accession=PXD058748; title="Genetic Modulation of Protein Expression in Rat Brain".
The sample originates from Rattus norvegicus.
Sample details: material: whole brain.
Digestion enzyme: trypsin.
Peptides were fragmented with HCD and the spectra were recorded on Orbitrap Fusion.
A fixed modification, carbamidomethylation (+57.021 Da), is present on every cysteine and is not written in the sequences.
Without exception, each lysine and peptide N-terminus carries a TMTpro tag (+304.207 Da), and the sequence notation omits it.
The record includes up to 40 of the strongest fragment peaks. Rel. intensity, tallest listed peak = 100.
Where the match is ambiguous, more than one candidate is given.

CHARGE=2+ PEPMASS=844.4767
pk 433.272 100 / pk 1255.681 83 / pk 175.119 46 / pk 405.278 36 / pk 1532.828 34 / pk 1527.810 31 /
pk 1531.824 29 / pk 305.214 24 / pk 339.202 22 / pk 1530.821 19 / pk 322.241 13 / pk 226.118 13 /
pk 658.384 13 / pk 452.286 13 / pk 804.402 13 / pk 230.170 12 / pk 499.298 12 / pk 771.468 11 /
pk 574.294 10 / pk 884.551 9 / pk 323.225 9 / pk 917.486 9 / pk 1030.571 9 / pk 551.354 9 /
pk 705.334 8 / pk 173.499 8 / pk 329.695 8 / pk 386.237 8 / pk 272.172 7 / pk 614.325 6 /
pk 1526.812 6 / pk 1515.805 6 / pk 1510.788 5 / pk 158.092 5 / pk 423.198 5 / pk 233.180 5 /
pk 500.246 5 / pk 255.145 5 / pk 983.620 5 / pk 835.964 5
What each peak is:
- y1-NH3, 158.092
- y1, 175.119
- internal-PQ, 226.118
- tag ion, 305.214
- internal-PQL, 339.202
- a1, 405.278
- b1, 433.272
- internal-PQLI, 452.286
- y4-NH3, 500.246
- internal-PQLIV, 551.354
- y5, 574.294
- b3, 658.384
- y6, 705.334
- b4, 771.468
- y7, 804.402
- precursor-NH3²⁺, 835.964
- b5, 884.551
- y8, 917.486
- b6, 983.620
- y9, 1030.571
- y11, 1255.681
Peptide: QPQLIVMGNLDR 0.99
Formula: C67[13C]7H127N19[15N]2O21S
Monoisotopic mass: 1686.9412 Da
Precursor error: -1.4 ppm
Matched intensity: 66%
Bonds covered: 7 of 11
Observed mass: 1686.939 Da